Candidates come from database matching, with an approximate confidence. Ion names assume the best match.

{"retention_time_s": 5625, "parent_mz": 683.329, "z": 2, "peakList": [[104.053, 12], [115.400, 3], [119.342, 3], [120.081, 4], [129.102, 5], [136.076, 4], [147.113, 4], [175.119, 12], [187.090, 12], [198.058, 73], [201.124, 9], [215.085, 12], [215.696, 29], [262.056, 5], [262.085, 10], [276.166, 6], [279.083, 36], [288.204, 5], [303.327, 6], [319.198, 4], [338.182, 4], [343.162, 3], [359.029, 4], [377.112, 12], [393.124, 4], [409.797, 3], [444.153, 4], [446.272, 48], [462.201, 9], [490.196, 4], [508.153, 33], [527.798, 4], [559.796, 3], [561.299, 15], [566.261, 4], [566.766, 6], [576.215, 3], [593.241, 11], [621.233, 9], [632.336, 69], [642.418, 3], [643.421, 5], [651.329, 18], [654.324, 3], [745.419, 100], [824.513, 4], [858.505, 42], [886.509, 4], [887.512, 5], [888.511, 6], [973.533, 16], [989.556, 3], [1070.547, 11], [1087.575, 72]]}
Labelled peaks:
M immonium: 104.053
y1: 175.119
b2-CH4SO: 215.085
internal M(ox)N: 262.085
y2: 276.166
b2: 279.083
internal NDI: 343.162
internal M(ox)ND: 377.112
b3: 393.124
b4-CH4SO: 444.153
y4: 446.272
internal M(ox)NDI: 490.196
b4: 508.153
y5: 561.299
a5: 593.241
b5: 621.233
y6: 632.336
precursor-CH4SO^2: 651.329
y7: 745.419
y8: 858.505
y9: 973.533
y10-NH3: 1070.547
y10: 1087.575
Possible peptides:
1. MM(ox)NDIIADGLTR [80%]
2. M(ox)MNDIIADGLTR [20%]
Precursor neutral mass: 1364.643 Da

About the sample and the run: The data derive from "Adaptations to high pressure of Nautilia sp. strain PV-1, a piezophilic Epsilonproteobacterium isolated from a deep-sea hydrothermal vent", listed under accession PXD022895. The sample originates from Nautilia sp. PV-1. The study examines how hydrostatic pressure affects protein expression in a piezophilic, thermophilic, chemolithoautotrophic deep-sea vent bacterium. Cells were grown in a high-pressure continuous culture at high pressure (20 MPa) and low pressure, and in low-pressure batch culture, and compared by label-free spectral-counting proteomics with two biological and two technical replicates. Sample details: strain: PV-1; material: cells; genome: NZ_CP026530. The peptides result from digestion with trypsin. Source instrument: Q Exactive HF.